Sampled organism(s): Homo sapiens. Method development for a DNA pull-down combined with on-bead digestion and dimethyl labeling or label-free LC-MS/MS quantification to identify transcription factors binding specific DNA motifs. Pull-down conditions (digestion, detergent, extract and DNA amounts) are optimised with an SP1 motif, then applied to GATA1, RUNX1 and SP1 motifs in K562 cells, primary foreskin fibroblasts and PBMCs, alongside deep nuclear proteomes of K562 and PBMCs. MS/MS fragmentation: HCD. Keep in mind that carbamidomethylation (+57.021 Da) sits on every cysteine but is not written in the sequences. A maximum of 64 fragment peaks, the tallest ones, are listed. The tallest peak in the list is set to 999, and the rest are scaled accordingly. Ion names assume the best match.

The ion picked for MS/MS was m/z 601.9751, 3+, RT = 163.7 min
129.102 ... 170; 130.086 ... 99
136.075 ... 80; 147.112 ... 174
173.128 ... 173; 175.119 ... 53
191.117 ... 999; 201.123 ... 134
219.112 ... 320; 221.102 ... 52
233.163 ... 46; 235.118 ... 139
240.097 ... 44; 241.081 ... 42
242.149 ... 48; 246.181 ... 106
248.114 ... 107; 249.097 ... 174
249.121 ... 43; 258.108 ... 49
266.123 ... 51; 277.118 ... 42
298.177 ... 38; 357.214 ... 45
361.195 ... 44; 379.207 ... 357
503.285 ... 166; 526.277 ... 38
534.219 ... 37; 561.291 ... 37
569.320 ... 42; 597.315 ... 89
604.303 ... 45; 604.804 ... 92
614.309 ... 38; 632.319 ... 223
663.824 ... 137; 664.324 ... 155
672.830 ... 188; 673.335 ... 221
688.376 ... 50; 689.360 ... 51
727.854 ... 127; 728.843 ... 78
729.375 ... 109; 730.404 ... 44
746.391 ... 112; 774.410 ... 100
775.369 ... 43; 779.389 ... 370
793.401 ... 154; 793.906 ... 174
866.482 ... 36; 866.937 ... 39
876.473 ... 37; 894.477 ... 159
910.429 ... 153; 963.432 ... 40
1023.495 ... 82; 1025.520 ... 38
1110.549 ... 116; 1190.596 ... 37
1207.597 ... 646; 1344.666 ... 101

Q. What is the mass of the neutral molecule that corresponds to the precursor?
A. Computed: 1802.903 Da. Method: (m/z − 1.00728) × 3.

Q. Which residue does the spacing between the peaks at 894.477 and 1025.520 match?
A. Difference 131.043, in line with methionine (M) (residue mass 131.040).

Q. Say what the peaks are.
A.
* 147.112 = y1
* 246.181 = y2
* 503.285 = y4
* 632.319 = y5
* 779.389 = y6
* 910.429 = y7
* 1110.549 = y9
* 1207.597 = y10
* 604.303 = y10 2+
* 1344.666 = y11
* 672.830 = y11 2+
* 793.401 = y13 2+
* 866.937 = y14 2+
* 219.112 = b2
* 597.315 = b5
* 894.477 = b8
* 1025.520 = b9
* 129.102 = y1-H2O
* 130.086 = y1-NH3
* 357.214 = y3-H2O
* 614.309 = y5-H2O
* 663.824 = y11-H2O 2+
* 664.324 = y11-NH3 2+
* 727.854 = y12-H2O 2+
* 876.473 = b8-H2O
* 191.117 = a2
* 569.320 = a5
* 866.482 = a8
* 173.128 = SL-CO internal
* 201.123 = SL internal
* 235.118 = HP internal
* 240.097 = EQ-H2O internal
* 242.149 = IQ internal
* 249.121 = FE-CO internal
* 258.108 = EQ internal
* 266.123 = QH internal
* 277.118 = FE internal
* 298.177 = PSL internal
* 379.207 = IQH internal
* 526.277 = FIQH internal
* 534.219 = FEQE internal
* 673.335 = y11 2+ iso1
* 793.906 = y13 2+ iso1

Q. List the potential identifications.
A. AFIQHPSLMFEQEVK, probability 99%

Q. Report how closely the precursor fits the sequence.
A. The expected m/z is 601.9748, making the error +0.5 ppm.

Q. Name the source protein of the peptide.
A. Nipped-B-like protein (NIPBL, Q6KC79), residues 2199 to 2213.

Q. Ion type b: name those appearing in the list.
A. b2, b5, b8 and b9.